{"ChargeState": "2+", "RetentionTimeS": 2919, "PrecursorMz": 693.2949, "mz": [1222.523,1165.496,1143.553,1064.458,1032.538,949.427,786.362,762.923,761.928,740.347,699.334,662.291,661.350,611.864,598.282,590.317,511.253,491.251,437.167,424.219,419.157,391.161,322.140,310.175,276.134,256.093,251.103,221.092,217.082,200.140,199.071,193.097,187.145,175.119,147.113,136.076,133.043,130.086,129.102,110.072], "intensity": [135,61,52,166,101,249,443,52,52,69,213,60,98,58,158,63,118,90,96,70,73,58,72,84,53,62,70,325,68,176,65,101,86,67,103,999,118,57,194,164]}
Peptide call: unknown
Measured neutral mass: 1384.575 Da

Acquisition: Sample: Dreissena rostriformis bugensis. Experimental condition: material: digestive gland. The proteins underwent trypsin digestion. Mass spectrometer: Q Exactive HF-X.